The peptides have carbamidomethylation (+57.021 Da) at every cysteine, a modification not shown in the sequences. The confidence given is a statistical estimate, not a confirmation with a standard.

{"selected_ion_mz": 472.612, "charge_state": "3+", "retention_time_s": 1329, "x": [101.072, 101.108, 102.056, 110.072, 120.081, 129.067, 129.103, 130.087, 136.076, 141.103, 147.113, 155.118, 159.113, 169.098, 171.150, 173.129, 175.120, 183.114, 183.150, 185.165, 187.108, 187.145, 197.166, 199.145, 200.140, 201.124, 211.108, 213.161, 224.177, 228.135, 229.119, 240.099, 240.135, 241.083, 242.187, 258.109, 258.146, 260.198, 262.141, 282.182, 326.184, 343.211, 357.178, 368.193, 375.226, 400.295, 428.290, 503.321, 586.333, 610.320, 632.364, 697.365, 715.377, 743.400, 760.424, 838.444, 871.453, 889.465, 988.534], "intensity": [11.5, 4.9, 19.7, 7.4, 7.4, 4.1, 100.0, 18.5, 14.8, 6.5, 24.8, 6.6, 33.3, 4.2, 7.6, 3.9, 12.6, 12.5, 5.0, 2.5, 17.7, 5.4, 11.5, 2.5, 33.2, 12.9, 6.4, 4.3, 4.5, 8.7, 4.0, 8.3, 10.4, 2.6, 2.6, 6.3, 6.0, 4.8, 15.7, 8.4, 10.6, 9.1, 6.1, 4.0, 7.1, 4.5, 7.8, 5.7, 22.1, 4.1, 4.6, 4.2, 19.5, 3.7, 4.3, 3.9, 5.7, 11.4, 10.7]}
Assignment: KLSVVEQEKIDK
ID confidence: confident
Lower-ranked matches: none close
Mods: none; Molecular formula: C62H110N16O21; Calculated monoisotopic mass: 1414.8031 Da; Share of listed intensity explained: 43%; Bonds covered: 9 of 11; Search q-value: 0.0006; Protein match: phosphopyruvate hydratase (ENO1, A0A3Q2IEM4); Residues: 204-215; Measured neutral mass: 1414.814 Da; Order not shown by the fragments: K1-L2, S3-V4
Peak labels:
129.103 y1-H2O
147.113 y1
102.056 Imm-E
130.087 y1-NH3
262.141 y2
101.072 Imm-Q
889.465 y7
988.534 y8
428.290 b4
375.226 y3
357.178 internal VEQ
871.453 y7-H2O
503.321 y4
101.108 a1
632.364 y5
224.177 b2-H2O
400.295 a4
760.424 y6
743.400 y6-NH3
242.187 b2

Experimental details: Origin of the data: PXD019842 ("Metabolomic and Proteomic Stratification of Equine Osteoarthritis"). The sample was obtained from Equus caballus. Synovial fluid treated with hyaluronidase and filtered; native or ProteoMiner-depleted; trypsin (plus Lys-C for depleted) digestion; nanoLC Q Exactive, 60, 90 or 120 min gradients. Experimental condition: material: synovial fluid; extract: native (no depletion). Enzyme used for proteolysis: trypsin. Acquired on Q Exactive.